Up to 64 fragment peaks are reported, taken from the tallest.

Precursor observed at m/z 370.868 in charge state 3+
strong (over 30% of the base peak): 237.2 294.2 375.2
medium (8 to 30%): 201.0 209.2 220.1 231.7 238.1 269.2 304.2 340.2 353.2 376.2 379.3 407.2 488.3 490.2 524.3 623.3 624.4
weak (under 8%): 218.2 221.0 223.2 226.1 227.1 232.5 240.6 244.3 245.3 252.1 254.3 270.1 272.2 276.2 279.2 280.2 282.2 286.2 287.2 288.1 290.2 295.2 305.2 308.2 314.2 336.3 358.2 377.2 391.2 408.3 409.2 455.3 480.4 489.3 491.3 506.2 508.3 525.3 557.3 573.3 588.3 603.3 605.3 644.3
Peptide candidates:
1. VHGLTDIAER, probability 0.99
Calculated monoisotopic mass: 1109.5829 Da | Intensity explained: 54% | Bonds covered: 7 of 9 | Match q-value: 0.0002 | Cleavage: one end was not made by the enzyme
Fragment assignments:
m/z 209.2: a2
m/z 237.2: b2
m/z 286.2: y2-H2O
m/z 294.2: b3
m/z 304.2: y2
m/z 375.2: y3
m/z 376.2: y3 iso1
m/z 407.2: b4
m/z 408.3: b4 iso1
m/z 488.3: y4
m/z 489.3: y4 iso1
m/z 508.3: b5
m/z 603.3: y5
m/z 623.3: b6
m/z 624.4: b6 iso1

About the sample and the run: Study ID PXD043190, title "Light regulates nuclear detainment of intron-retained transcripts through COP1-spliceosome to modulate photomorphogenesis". This one is from Arabidopsis thaliana. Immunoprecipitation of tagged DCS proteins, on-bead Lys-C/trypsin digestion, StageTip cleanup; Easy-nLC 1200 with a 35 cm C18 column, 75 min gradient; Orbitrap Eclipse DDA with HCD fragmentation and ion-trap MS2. Recorded for this sample: genotype: DCS6 overexpression (YFP tag); treatment: immunoprecipitation bait DCS6 (YFP tag). Protease used: trypsin. Peptide fragmentation: HCD. Fragment m/z values are accurate only to about 0.5.